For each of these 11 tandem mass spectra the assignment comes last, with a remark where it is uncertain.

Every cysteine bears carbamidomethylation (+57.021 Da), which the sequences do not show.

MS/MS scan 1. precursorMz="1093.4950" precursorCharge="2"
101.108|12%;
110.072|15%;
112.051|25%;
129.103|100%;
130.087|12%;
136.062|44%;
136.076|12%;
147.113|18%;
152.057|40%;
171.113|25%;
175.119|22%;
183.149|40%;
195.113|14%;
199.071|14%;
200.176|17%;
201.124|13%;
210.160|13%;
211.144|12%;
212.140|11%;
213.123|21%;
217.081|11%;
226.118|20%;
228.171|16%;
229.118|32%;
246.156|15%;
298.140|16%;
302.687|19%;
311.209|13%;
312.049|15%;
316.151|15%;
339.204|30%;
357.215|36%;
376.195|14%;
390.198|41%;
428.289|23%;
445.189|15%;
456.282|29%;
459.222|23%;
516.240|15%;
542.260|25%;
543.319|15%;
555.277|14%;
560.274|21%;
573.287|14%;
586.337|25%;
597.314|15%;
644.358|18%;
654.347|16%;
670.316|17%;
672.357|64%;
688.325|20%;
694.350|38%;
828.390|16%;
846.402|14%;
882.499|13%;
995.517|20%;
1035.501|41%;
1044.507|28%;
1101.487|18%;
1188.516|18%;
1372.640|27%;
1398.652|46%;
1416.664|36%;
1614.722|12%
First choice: KVEVSEPLSGSESAGATS(ph)GGEK - high
Fragment ions:
  147.113 y1
  390.198 y4
  228.171 b2
  357.215 b3
  456.282 b4
  543.319 b5
  672.357 b6
  882.499 b8
  129.103 y1-H2O
  130.087 y1-NH3
  316.151 y3-NH3
  459.222 y5-H3PO4
  560.274 y6-H3PO4
  688.325 y8-H3PO4
  846.402 y10-H3PO4
  1416.664 y16-H3PO4
  210.160 b2-H2O
  211.144 b2-NH3
  339.204 b3-H2O
  654.347 b6-H2O
  101.108 a1
  200.176 a2
  428.289 a4
  644.358 a6
  1044.507 precursor-H3PO4^2+

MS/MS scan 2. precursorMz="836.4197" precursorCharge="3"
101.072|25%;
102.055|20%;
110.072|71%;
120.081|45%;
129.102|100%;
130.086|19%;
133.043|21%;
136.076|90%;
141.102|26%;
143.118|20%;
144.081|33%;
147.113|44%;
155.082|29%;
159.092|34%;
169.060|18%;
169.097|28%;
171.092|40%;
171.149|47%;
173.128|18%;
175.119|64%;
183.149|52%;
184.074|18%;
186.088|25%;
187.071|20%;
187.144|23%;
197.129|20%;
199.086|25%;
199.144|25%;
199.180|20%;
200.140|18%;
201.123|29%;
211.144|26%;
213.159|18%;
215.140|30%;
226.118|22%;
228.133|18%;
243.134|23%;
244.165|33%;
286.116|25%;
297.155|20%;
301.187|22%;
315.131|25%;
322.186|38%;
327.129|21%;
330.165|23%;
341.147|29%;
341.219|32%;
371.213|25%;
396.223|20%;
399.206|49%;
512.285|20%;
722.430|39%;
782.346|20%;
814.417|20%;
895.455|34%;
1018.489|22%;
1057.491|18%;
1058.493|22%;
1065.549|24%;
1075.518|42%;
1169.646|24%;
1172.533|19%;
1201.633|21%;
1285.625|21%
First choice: IPGMIPIPENCPIGPTNTYGHTK - high
Fragment ions:
  147.113 y1
  1018.489 y9
  1075.518 y10
  211.144 b2
  399.206 b4
  512.285 b5
  722.430 b7
  129.102 y1-H2O
  130.086 y1-NH3
  1058.493 y10-NH3
  183.149 a2
  371.213 a4
  341.147 PEN internal
  102.055 Imm-E
  110.072 Imm-H
  133.043 Imm-C(cam)
  136.076 Imm-Y

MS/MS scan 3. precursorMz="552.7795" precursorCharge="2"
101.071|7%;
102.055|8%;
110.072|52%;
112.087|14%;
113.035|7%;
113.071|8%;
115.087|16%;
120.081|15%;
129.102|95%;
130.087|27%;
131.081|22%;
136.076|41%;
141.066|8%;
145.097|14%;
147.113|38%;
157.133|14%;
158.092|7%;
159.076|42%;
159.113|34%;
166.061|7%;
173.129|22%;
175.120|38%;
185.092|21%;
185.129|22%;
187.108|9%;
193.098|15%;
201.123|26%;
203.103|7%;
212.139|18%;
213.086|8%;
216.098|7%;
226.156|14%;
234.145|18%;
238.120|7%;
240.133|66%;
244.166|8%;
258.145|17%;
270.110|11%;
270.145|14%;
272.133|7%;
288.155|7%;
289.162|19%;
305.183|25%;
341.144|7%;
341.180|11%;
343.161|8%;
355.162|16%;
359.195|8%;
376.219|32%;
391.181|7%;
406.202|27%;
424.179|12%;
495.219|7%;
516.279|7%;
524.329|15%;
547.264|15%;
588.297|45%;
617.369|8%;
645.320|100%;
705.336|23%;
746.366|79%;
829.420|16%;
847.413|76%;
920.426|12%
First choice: LASQSAGVDEK - high
Fragment ions:
  147.113 y1
  391.181 y3
  547.264 y5
  705.336 y7
  920.426 y9
  185.129 b2
  829.420 b9
  129.102 y1-H2O
  130.087 y1-NH3
  258.145 y2-H2O
  157.133 a2
  244.166 a3
  101.071 Imm-Q
  102.055 Imm-E

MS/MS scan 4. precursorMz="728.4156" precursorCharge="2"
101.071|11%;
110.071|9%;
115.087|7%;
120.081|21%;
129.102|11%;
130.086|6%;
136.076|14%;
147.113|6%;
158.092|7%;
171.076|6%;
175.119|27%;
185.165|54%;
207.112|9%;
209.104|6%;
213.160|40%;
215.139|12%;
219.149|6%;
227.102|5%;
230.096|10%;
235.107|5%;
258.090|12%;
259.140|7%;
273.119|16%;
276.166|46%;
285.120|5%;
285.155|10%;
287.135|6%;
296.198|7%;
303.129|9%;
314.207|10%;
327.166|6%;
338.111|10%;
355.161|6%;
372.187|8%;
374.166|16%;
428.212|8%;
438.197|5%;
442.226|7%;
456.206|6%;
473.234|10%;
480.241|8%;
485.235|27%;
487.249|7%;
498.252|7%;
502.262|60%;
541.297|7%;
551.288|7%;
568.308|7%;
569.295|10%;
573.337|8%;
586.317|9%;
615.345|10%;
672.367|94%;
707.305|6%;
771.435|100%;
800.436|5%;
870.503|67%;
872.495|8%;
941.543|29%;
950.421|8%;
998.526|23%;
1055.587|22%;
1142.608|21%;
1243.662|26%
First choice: VLTSNAVVGLPETR - very high
Fragment ions:
  175.119 y1
  276.166 y2
  502.262 y4
  615.345 y5
  672.367 y6
  771.435 y7
  870.503 y8
  941.543 y9
  1055.587 y10
  1142.608 y11
  1243.662 y12
  213.160 b2
  314.207 b3
  586.317 b6
  158.092 y1-NH3
  259.140 y2-NH3
  485.235 y4-NH3
  296.198 b3-H2O
  498.252 b5-NH3
  568.308 b6-H2O
  569.295 b6-NH3
  185.165 a2
  215.139 LT internal
  227.102 PE internal
  273.119 SNA internal
  285.120 TSN-H2O internal
  285.155 NAV internal
  303.129 TSN internal
  372.187 SNAV internal
  374.166 TSNA internal

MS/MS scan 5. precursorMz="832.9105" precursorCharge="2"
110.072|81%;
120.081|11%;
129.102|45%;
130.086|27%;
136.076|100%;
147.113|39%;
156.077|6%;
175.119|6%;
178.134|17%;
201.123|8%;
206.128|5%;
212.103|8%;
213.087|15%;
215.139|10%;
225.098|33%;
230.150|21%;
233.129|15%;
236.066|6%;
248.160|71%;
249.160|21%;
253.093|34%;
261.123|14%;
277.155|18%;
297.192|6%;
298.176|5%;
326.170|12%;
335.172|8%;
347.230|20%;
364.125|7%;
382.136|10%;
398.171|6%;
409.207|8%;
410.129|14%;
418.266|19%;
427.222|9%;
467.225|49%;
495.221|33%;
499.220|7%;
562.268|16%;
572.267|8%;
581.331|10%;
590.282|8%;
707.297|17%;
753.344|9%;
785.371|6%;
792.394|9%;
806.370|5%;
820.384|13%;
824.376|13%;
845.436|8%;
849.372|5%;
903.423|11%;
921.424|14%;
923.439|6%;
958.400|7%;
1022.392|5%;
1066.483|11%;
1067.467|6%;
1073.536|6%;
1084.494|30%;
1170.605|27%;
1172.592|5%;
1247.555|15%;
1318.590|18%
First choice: IEDHPDITYYAVTK - very high
Fragment ions:
  147.113 y1
  248.160 y2
  347.230 y3
  418.266 y4
  581.331 y5
  845.436 y7
  1073.536 y9
  1170.605 y10
  495.221 b4
  707.297 b6
  820.384 b7
  921.424 b8
  1084.494 b9
  1247.555 b10
  1318.590 b11
  129.102 y1-H2O
  130.086 y1-NH3
  230.150 y2-H2O
  903.423 b8-H2O
  1066.483 b9-H2O
  215.139 a2
  467.225 a4
  792.394 a7
  201.123 VT internal
  213.087 PD internal
  225.098 DH-CO internal
  253.093 DH internal
  326.170 PDI internal
  364.125 EDH-H2O internal
  382.136 EDH internal
  398.171 YYA internal
  427.222 PDIT internal
  499.220 TYYA internal
  590.282 PDITY internal
  753.344 PDITYY internal
  110.072 Imm-H
  136.076 Imm-Y

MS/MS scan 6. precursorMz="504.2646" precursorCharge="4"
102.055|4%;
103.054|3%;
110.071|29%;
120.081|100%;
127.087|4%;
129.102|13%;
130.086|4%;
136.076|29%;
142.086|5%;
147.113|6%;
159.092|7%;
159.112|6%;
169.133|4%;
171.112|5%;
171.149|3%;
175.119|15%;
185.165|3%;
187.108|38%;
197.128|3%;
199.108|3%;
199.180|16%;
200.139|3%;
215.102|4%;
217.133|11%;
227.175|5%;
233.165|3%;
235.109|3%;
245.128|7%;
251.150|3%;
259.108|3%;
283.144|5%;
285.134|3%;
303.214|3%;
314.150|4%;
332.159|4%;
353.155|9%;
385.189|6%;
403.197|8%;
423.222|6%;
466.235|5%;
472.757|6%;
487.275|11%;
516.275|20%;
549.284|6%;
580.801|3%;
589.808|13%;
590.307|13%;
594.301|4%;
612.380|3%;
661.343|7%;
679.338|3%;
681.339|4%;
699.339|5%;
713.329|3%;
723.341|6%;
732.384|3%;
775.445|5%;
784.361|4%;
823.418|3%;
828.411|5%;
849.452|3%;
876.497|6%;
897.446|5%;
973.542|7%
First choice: TNHIQELFSVFETHRR - very high
Fragment ions:
  175.119 y1
  423.222 y6^2+
  472.757 y7^2+
  516.275 y8^2+
  589.808 y9^2+
  353.155 b3
  466.235 b4
  594.301 b5
  723.341 b6
  681.339 y5-NH3
  828.411 y6-NH3
  580.801 y9-H2O^2+
  159.112 SV-CO internal
  187.108 SV internal
  235.109 FS internal
  251.150 HI internal
  102.055 Imm-E
  110.071 Imm-H
  120.081 Imm-F
  590.307 y9^2+ iso1

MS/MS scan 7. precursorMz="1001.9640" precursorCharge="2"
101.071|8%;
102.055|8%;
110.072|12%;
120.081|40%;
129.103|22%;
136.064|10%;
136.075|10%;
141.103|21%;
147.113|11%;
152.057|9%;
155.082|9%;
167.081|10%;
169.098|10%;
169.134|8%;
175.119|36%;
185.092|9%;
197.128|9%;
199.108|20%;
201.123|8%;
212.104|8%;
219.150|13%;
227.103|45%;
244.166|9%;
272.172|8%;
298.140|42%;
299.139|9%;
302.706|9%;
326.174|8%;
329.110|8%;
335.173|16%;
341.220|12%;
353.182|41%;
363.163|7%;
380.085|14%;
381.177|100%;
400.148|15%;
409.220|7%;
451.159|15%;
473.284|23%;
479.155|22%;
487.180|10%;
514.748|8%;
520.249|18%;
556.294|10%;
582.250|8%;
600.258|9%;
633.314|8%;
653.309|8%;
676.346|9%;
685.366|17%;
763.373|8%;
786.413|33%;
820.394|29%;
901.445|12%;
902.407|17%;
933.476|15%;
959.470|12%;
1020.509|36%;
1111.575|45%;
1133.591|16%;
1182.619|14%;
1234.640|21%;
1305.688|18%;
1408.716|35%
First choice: S(ph)DSGASLATLSLGSGVGSGSGR - low; or SDSGAS(ph)LATLSLGSGVGSGSGR - very low; or SDS(ph)GASLATLSLGSGVGSGSGR - very low
Positional isomers that this scan does not fully resolve.
Fragment ions (top candidate):
  175.119 y1
  520.249 y6
  676.346 y8
  763.373 y9
  820.394 y10
  933.476 y11
  1020.509 y12
  1133.591 y13
  1234.640 y14
  1305.688 y15
  329.110 b4-H3PO4
  400.148 b5-H3PO4
  487.180 b6-H3PO4
  600.258 b7-H3PO4

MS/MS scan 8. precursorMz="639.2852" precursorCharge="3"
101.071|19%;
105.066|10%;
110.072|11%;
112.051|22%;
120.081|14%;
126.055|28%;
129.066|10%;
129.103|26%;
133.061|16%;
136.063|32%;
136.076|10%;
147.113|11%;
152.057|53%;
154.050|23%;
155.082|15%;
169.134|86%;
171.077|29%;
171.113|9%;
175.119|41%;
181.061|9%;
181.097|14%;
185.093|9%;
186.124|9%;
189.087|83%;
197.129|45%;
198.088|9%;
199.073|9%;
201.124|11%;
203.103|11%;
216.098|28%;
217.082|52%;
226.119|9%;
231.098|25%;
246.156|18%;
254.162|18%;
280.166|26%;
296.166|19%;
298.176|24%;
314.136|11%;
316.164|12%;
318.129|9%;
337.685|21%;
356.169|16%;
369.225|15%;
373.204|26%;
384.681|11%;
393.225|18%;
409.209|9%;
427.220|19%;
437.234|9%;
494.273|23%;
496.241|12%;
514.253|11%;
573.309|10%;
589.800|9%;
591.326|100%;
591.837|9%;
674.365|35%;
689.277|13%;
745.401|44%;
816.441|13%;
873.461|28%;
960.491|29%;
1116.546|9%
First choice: SEPVTESQSGAAT(ph)PTFAR - very high
Fragment ions:
  175.119 y1
  246.156 y2
  393.225 y3
  494.273 y4
  591.326 y5
  296.166 y5^2+
  217.082 b2
  314.136 b3
  514.253 b5
  674.365 y6-H3PO4
  337.685 y6-H3PO4^2+
  745.401 y7-H3PO4
  373.204 y7-H3PO4^2+
  816.441 y8-H3PO4
  873.461 y9-H3PO4
  437.234 y9-H3PO4^2+
  960.491 y10-H3PO4
  199.073 b2-H2O
  496.241 b5-H2O
  189.087 a2
  129.066 GA internal
  169.134 PV-CO internal
  197.129 PV internal
  198.088 SQ-H2O internal
  201.124 VT internal
  203.103 TE-CO internal
  216.098 SQ internal
  231.098 TE internal
  280.166 PVT-H2O internal
  298.176 PVT internal
  318.129 TES internal
  427.220 EPVT internal
  101.071 Imm-Q
  120.081 Imm-F

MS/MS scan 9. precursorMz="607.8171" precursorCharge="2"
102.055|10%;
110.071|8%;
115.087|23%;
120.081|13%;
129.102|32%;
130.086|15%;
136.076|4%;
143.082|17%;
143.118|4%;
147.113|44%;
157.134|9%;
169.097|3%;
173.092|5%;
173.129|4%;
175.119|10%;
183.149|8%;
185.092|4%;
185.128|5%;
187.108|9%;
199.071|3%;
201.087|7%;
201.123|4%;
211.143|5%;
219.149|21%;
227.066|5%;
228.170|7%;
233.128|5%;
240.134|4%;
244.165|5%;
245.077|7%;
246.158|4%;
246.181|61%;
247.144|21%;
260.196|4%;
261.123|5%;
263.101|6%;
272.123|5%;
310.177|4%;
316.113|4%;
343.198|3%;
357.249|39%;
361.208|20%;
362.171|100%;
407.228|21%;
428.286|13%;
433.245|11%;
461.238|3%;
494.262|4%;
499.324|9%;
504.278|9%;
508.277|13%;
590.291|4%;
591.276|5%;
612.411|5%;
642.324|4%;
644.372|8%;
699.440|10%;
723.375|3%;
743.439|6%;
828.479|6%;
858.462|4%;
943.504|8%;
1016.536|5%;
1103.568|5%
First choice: AAEDESLAAPLK - very high
Fragment ions:
  147.113 y1
  260.196 y2
  357.249 y3
  428.286 y4
  499.324 y5
  612.411 y6
  699.440 y7
  828.479 y8
  943.504 y9
  143.082 b2
  272.123 b3
  129.102 y1-H2O
  130.086 y1-NH3
  115.087 a2
  240.134 AAP internal
  316.113 AED internal
  343.198 SLAA internal
  102.055 Imm-E

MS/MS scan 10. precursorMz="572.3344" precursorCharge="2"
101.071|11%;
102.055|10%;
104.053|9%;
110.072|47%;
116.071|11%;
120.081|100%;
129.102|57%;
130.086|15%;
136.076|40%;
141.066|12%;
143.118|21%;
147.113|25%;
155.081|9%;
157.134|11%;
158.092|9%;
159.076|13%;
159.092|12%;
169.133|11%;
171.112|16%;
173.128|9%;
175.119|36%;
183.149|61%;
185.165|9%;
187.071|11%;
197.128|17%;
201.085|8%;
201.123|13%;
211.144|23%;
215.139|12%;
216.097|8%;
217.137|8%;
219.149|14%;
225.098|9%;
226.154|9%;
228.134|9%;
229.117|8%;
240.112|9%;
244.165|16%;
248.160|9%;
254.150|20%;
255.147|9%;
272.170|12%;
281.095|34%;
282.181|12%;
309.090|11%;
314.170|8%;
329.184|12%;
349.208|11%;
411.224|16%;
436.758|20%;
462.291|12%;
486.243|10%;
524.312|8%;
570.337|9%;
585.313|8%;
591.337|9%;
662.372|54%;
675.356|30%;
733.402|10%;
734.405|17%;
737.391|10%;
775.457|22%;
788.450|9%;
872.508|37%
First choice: GTIPIAELTTK - very high
Fragment ions:
  147.113 y1
  248.160 y2
  349.208 y3
  462.291 y4
  591.337 y5
  662.372 y6
  775.457 y7
  872.508 y8
  436.758 y8^2+
  159.076 b2
  129.102 y1-H2O
  130.086 y1-NH3
  141.066 b2-H2O
  254.150 b3-H2O
  244.165 a3
  282.181 PIA internal
  314.170 IAE internal
  411.224 PIAE internal
  102.055 Imm-E

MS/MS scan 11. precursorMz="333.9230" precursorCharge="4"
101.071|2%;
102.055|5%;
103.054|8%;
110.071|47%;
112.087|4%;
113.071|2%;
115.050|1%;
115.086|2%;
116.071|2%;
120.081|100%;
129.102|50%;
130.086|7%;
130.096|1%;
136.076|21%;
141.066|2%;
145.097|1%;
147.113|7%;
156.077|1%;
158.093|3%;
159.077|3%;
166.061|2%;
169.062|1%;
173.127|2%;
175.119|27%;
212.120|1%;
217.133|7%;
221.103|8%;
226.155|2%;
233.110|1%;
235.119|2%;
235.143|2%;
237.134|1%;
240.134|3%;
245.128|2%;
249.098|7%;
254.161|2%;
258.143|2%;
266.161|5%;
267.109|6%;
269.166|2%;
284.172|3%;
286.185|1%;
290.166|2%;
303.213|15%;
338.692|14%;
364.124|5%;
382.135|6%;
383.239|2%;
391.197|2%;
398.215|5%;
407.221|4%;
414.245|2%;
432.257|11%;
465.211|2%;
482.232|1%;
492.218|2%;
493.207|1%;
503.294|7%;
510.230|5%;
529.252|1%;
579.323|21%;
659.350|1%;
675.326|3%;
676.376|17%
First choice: FKDEHPFEKR - very high
Fragment ions:
  175.119 y1
  303.213 y2
  432.257 y3
  579.323 y4
  290.166 y4^2+
  676.376 y5
  338.692 y5^2+
  407.221 y6^2+
  529.252 y8^2+
  391.197 b3
  158.093 y1-NH3
  286.185 y2-NH3
  414.245 y3-H2O
  659.350 y5-NH3
  398.215 y6-H2O^2+
  217.133 PF-CO internal
  235.119 HP internal
  240.134 EK-H2O internal
  245.128 PF internal
  249.098 EH-H2O internal
  258.143 EK internal
  267.109 EH internal
  364.124 DEH-H2O internal
  382.135 DEH internal
  510.230 KDEH internal
  102.055 Imm-E
  110.071 Imm-H
  112.087 Imm-R-NH3
  120.081 Imm-F

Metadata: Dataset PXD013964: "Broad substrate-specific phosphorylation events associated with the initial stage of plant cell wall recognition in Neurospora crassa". The material is from Neurospora crassa. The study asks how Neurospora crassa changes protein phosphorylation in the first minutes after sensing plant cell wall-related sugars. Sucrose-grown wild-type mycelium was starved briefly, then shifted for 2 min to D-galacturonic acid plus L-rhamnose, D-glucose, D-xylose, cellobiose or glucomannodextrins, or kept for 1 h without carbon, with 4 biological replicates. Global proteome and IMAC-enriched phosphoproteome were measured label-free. Proteins were digested with trypsin. The instrument in this experiment was Q Exactive.